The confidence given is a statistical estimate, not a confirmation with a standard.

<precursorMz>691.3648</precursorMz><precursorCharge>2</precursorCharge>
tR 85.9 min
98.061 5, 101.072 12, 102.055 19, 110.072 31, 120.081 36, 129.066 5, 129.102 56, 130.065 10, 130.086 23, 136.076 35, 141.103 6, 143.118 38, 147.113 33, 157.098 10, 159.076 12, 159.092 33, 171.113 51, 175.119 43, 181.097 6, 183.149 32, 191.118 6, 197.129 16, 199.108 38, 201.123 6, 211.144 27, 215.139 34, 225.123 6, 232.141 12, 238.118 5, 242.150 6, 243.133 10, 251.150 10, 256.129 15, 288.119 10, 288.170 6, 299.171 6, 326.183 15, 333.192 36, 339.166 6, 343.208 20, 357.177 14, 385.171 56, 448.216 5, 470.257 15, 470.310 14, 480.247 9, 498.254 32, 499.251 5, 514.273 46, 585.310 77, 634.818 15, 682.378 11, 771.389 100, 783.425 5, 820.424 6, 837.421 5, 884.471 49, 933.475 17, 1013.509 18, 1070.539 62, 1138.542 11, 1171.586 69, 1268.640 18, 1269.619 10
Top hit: IPTGELWAGNPAR (prob. 99%)
Modifications: none | Error: +0.0 ppm | Backbone bonds with an ion: 10 of 12 | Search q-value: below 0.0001 | Residues whose order the peaks leave open: G9-N10, P11-A12
Marked peaks: 175.119 is y1 +R, 343.208 is y3 +PA, 514.273 is y5 +GN, 585.310 is y6 +A, 771.389 is y7 +W, 884.471 is y8 +L, 1013.509 is y9 +E, 1070.539 is y10 +G, 1171.586 is y11 +T, 1268.640 is y12 +P, 634.818 is y12^2, 211.144 is b2 +IP, 498.254 is b5 +TGE, 326.183 is y3-NH3, 480.247 is b5-H2O, 183.149 is a2, 470.257 is a5, 101.072 is internal AG-CO, 129.066 is internal AG, 159.076 is internal TG, 171.113 is internal PT-CO, 181.097 is internal PT-H2O, 199.108 is internal PT, 215.139 is internal EL-CO, 225.123 is internal EL-H2O, 238.118 is internal PTG-H2O, 243.133 is internal EL, 256.129 is internal PTG, 288.119 is internal TGE, 385.171 is internal PTGE, 102.055 is imm E, 159.092 is imm W

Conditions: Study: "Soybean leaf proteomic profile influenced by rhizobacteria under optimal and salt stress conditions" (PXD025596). Organism(s): Glycine max. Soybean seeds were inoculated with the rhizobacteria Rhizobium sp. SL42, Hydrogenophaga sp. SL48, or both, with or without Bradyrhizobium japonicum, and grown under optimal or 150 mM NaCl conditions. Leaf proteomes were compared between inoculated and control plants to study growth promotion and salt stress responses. Recorded for this sample: material: leaf; setting: growth chamber, vermiculite; time: 28 days after planting. Cleavage enzyme: trypsin. Spectrometer: Q Exactive HF.